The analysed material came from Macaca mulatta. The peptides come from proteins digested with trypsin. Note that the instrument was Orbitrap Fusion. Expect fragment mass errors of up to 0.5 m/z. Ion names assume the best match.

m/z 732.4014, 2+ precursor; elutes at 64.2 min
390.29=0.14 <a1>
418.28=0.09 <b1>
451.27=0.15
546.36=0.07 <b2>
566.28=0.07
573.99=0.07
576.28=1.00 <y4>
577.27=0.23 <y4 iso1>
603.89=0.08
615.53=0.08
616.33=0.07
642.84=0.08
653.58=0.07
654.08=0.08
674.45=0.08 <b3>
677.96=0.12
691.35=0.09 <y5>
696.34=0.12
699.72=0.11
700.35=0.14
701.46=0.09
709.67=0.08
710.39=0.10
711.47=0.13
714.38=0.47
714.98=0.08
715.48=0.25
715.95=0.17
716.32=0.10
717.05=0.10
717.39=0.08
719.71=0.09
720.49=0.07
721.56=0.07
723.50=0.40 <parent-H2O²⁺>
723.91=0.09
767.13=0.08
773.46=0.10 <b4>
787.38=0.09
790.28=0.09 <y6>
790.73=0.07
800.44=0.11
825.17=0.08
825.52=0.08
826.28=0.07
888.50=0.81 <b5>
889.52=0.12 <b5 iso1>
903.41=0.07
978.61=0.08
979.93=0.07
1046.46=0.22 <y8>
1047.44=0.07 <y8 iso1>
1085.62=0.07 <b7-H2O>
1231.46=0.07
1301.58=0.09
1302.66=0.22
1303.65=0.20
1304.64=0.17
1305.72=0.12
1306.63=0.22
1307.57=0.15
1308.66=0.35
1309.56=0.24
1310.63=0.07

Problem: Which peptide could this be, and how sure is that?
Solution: (tmtpro)-IQQVDQSWR
Est. probability: 95%

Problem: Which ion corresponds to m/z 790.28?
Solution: The ion y6 accounts for m/z 790.28: the last 6 residues (VDQSWR), charge 1+.